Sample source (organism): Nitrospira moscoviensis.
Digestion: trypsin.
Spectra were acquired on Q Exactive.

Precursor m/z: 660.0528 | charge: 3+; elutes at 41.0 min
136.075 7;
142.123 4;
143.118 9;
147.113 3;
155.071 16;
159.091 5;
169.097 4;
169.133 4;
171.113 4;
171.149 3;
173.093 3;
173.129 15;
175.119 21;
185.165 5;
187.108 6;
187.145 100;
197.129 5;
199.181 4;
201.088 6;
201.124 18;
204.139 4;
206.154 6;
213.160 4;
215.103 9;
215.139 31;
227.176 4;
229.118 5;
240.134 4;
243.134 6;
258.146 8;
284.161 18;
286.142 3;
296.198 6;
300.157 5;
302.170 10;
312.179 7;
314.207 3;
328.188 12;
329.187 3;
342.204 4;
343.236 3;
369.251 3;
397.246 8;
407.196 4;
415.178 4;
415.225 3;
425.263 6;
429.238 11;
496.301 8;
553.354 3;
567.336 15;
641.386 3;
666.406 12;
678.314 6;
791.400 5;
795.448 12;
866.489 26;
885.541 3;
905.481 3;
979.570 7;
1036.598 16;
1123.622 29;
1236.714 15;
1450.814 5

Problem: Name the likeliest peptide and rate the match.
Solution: TLSLIDVLSGLAEVAALHR - confident, 99%

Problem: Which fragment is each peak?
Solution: 175.12 [y1] | 312.18 [y2] | 425.26 [y3] | 496.30 [y4] | 567.34 [y5] | 666.41 [y6] | 795.45 [y7] | 866.49 [y8] | 979.57 [y9] | 1036.60 [y10] | 1123.62 [y11] | 1236.71 [y12] | 1450.81 [y14] | 215.14 [b2] | 302.17 [b3] | 197.13 [b2-H2O] | 284.16 [b3-H2O] | 397.25 [b4-H2O] | 187.15 [a2] | 143.12 [GL-CO internal] | 171.11 [GL internal] | 173.09 [AE-CO internal] | 173.13 [LS-CO internal] | 185.17 [VL-CO internal] | 187.11 [DV-CO internal] | 199.18 [LI-CO internal] | 201.09 [AE internal] | 201.12 [LS internal] | 213.16 [VL internal] | 215.10 [DV internal] | 227.18 [LI internal] | 229.12 [ID internal] | 240.13 [LSG-H2O internal] | 258.15 [LSG internal] | 296.20 [LSL-H2O internal] | 300.16 [AEV internal] | 314.21 [LSL internal] | 328.19 [IDV internal] | 342.20 [LID internal] | 429.24 [SLID internal]

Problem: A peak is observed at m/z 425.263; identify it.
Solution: Ion: y3. m/z: 425.263. Corresponds to the last 3 residues (LHR), charge 1+.

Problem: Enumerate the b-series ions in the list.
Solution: b2 and b3.

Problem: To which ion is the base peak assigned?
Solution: Assignment for m/z 187.145: a2, i.e. the first 2 residues (TL), charge 1+, minus CO.

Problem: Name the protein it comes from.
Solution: DNA mismatch repair protein MutS (mutS, A0A0K2GIR2), residues 566 to 584.